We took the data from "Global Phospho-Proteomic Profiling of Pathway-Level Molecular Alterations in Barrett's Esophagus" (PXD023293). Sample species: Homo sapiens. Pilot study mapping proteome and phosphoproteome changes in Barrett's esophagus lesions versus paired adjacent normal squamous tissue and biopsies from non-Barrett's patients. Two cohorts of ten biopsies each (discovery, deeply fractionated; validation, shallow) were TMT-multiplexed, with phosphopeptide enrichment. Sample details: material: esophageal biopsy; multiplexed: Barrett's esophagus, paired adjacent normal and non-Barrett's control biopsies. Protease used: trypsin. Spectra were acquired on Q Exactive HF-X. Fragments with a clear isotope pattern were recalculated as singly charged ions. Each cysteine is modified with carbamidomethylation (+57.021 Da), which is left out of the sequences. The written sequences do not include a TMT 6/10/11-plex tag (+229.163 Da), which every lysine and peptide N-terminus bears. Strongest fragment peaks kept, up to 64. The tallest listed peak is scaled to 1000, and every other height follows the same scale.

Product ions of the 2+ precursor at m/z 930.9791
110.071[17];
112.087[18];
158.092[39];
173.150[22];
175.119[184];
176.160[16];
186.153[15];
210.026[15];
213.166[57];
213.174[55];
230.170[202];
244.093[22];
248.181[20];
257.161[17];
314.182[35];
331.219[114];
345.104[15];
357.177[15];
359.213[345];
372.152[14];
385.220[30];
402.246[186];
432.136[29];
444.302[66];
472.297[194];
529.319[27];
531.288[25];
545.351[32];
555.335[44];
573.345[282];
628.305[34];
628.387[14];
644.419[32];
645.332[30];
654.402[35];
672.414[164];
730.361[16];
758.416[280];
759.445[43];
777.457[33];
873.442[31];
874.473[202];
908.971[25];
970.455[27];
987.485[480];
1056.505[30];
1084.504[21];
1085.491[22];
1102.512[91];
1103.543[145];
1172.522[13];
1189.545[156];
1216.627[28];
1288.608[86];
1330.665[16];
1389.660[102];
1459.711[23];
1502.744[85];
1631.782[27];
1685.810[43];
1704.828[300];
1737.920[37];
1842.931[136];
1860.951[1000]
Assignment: ELTVSN(+0.98)NDINEAGVR
Est. probability: 0.99
Modifications: deamidation on N6
Formula: C74[13C]4H130N21[15N]O30
Monoisotopic mass: 1859.9428 Da
Error: +0.5 ppm
Explained intensity: 85%
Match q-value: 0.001
Organism: Homo sapiens
Neutral mass: 1859.944 Da
Peak identities: 175.119 -> y1 +R | 402.246 -> y4 +AGV | 531.288 -> y5 +E | 645.332 -> y6 +N | 758.416 -> y7 +I | 873.442 -> y8 +D | 987.485 -> y9 +N | 1102.512 -> y10 +N(+0.98) | 1189.545 -> y11 +S | 1288.608 -> y12 +V | 1389.660 -> y13 +T | 1502.744 -> y14 +L | 359.213 -> b1 +E | 472.297 -> b2 +L | 573.345 -> b3 +T | 672.414 -> b4 +V | 759.445 -> b5 +S | 874.473 -> b6 +N(+0.98) | 1103.543 -> b8 +ND | 1216.627 -> b9 +I | 1330.665 -> b10 +N | 1459.711 -> b11 +E | 158.092 -> y1-NH3 | 257.161 -> y2-NH3 | 314.182 -> y3-NH3 | 385.220 -> y4-NH3 | 628.305 -> y6-NH3 | 970.455 -> y9-NH3 | 1084.504 -> y10-H2O | 1085.491 -> y10-NH3 | 1172.522 -> y11-NH3 | 555.335 -> b3-H2O | 654.402 -> b4-H2O | 331.219 -> a1 | 444.302 -> a2 | 545.351 -> a3 | 644.419 -> a4 | 1860.951 -> precursor | 244.093 -> internal NE | 345.104 -> internal N(+0.98)ND | 357.177 -> internal INE | 372.152 -> internal NEAG | 432.136 -> internal SN(+0.98)ND | 112.087 -> R-NH3 immonium | 230.170 -> tag ion